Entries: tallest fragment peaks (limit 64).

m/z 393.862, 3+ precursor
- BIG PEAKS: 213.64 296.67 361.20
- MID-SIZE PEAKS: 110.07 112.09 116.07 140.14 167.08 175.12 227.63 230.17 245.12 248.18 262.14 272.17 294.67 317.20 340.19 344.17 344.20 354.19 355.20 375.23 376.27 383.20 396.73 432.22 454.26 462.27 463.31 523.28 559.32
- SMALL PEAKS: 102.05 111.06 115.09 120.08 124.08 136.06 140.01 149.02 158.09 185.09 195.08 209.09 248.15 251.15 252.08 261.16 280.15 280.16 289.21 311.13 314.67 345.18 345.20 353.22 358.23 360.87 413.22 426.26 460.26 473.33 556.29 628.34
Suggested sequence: [TMT6plex]-SHS[Phospho]PSISR [tentative, 50%]; else [TMT6plex]-SHS[Phospho]PSLSR [tentative, 50%]
Leucine and isoleucine cannot be told apart here.
Neutral mass: 1178.564 Da
Labelled peaks (first sequence):
ion	m/z
imm. H	110.07
imm. R-NH3	112.09
y1-NH3	158.09
PS-H2O internal	167.08
y1	175.12
PS internal	185.09
b2++	227.63
cleaved tag	230.17
y2-NH3	245.12
b3-H3PO4++	262.14
y5++	280.16
a1	289.21
b3++	311.13
y6-H3PO4++	314.67
b1	317.20
b5-H3PO4++	354.19
p-H3PO4+++	361.20
y3	375.23
y7-H3PO4++	383.20
a2	426.26
b2	454.26
y4	462.27
b3-H3PO4	523.28
y5	559.32
y6-H3PO4	628.34

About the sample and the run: This one is from Danio rerio. The study asks how loss of the fatty acid elongase elovl6 rewires lipid and glucose metabolism in zebrafish liver. Livers of wild-type and elovl6 knockout fish (three fish pooled per sample, three samples per genotype) were analysed by transcriptomics, TMT proteomics and TMT phosphoproteomics. These runs are high-pH fractions of one TMT-labelled, phosphopeptide-enriched pool holding both genotypes. Conditions of this sample: material: liver; extract: IMAC phosphopeptide enrichment; tmt mix: wild type and elovl6 knockout livers. The protease used was trypsin. Precursors were fragmented using HCD; instrument: Q Exactive Plus.